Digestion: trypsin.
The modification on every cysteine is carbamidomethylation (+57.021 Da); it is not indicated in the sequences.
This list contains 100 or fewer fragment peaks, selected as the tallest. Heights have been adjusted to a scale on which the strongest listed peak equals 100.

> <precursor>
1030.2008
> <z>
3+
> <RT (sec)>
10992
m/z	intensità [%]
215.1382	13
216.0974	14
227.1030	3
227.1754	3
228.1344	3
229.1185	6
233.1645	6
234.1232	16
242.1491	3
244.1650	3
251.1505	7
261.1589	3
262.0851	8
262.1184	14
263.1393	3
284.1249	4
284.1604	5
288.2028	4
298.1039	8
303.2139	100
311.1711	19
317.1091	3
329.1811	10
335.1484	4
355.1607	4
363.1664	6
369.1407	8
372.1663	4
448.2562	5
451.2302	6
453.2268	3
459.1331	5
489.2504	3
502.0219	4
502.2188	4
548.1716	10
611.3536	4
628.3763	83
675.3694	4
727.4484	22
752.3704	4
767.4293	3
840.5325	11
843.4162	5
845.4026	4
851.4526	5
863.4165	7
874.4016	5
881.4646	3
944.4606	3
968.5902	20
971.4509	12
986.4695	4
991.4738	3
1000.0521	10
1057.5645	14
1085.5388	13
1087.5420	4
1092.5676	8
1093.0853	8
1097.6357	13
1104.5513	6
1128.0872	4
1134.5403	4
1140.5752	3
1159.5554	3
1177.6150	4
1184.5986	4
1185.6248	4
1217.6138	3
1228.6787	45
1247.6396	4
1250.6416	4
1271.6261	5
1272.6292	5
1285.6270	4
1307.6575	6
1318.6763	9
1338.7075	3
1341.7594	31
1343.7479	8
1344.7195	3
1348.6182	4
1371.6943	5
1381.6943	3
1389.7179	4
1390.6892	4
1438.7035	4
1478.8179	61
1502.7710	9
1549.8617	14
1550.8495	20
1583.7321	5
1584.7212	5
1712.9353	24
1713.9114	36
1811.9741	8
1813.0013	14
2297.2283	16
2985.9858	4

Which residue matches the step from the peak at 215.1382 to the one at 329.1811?
Observed difference: 114.0429. Matching residue: asparagine (N). Residue mass: 114.0429.

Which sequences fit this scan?
1. ITNFNSDLADSVVYAHLMEQIVPIDKR (confidence 0.99)

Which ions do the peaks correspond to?
215.14 [b2], 216.10 [internal-TN], 229.12 [internal-DL], 234.12 [internal-NF-28], 242.15 [internal-QI], 251.15 [internal-HL], 262.12 [internal-NF], 263.14 [internal-VY], 303.21 [y2], 311.17 [b3-18], 317.11 [internal-NSD], 329.18 [b3], 363.17 [internal-TNF], 372.17 [internal-YAH], 453.23 [internal-AHLM], 611.35 [y5-17], 628.38 [y5], 727.45 [y6], 840.53 [y7], 874.40 [b16(2+)], 968.59 [y8], 1092.57 [y19(2+)], 1097.64 [y9], 1228.68 [y10], 1341.76 [y11], 1371.69 [y24-18(2+)], 1478.82 [y12], 1549.86 [y13], 1712.94 [y14], 1811.97 [y15], 2297.23 [y20]

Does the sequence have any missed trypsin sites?
The peptide has 1, after K26.

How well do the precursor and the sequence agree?
Theoretical m/z = 1030.1973, thus error = +3.4 ppm.

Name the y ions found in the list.
y2, y5, y6, y7, y8, y9, y10, y11, y12, y13, y14, y15, y19 and y20.

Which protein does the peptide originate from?
Fimbrin (FM, Q26574), residues 282 to 308; number of other genes with the same peptide: 1.